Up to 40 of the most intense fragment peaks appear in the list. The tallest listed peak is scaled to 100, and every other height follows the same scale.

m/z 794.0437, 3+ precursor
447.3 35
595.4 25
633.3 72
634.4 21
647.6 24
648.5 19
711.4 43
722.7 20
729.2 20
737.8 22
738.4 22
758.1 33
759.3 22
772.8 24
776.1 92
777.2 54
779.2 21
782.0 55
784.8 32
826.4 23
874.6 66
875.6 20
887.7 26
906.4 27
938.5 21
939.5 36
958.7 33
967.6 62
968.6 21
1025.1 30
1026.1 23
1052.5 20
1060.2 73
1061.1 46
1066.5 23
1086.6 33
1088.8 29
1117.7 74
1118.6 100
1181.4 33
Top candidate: KLSPEGVDIFLDC(+57.02)LC(+57.02)GEDANK
Estimated probability: 0.99
Modifications: carbamidomethylation on C13 and carbamidomethylation on C15
Molecular formula: C101H162N26O36S2
Monoisotopic mass: 2379.1086 Da
Backbone bonds with an ion: 11 of 20
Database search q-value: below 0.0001
Fragment assignments: 1117.7: b20++; 633.3: y6; 874.6: b15++; 967.6: b17++; 711.4: b7; 939.5: b9; 447.3: y4; 1086.6: b10; 1181.4: y10; 1025.1: b18++; 906.4: y8; 595.4: b6-NH3; 826.4: b8; 1066.5: y9; 737.8: b13++; 634.4: y6 13C

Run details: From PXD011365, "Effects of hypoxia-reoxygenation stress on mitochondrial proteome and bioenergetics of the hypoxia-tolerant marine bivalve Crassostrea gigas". Sample origin: Magallana gigas. Sample conditions: material: gill mitochondria; extract: phosphoprotein-enriched mitochondrial proteins. Digestion protease: trypsin. Fragment tolerance: 0.5 m/z.